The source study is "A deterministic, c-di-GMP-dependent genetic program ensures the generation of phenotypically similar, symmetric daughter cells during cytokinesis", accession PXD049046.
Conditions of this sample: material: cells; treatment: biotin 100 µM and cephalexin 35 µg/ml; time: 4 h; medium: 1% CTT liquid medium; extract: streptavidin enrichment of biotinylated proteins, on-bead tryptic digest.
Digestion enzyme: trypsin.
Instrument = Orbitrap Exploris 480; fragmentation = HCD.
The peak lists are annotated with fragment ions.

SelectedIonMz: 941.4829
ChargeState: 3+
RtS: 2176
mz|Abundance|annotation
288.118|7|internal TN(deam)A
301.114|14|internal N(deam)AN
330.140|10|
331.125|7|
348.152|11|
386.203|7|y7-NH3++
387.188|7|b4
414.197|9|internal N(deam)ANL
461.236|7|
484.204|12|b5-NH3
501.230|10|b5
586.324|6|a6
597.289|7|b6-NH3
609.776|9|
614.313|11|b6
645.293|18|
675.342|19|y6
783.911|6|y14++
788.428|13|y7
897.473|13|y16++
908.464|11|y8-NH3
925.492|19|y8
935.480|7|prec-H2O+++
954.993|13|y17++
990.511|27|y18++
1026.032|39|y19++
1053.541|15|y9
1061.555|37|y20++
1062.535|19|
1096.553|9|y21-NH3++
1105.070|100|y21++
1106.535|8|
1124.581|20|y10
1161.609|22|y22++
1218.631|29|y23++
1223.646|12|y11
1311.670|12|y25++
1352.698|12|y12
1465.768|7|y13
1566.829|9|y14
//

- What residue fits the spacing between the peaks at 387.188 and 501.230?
  They sit 114.042 apart, and that matches asparagine (N) (residue mass 114.043).

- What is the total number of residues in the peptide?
  It contains 27 residues.

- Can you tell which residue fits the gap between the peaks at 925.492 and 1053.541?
  Delta = 128.049; match: glutamine (Q) (residue mass 128.059).

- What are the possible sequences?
  - VTN(deam)ANLSAAADNLTLEVAQHLGENTVR	high, 95%

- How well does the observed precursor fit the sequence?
  Against the calculated m/z of 941.4808, the error is +2.2 ppm.

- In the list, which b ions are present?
  b4, b5 and b6.

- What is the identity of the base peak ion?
  m/z 1105.070 is labelled y21++, which refers to the last 21 residues (SAAADNLTLEVAQHLGENTVR), charge 2+.